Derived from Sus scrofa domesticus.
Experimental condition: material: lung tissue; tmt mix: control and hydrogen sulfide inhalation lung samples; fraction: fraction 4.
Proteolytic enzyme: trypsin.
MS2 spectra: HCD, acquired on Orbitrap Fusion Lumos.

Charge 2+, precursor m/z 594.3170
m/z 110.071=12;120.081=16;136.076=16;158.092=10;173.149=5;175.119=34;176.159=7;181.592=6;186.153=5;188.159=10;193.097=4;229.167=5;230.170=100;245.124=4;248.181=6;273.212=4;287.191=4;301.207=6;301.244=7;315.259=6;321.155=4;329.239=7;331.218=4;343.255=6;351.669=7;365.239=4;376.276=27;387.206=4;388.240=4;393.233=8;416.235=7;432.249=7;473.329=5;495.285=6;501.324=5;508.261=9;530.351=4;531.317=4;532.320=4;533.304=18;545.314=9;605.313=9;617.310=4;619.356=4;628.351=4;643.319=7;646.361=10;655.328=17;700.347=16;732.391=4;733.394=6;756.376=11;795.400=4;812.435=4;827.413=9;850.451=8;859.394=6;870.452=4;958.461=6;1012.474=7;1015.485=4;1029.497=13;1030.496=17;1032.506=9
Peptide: [TMT6plex]-VSETFGYR (likely)
Precursor neutral mass: 1186.619 Da
Annotated peaks: Imm-F (120.081), Imm-Y (136.076), y1-NH3 (158.092), y1 (175.119), cleaved tag (230.170), a1 (301.244), y2-NH3 (321.155), b1 (329.239), b3 (545.314), b4-H2O (628.351), y5 (643.319), b4 (646.361), b6 (850.451), y7 (859.394)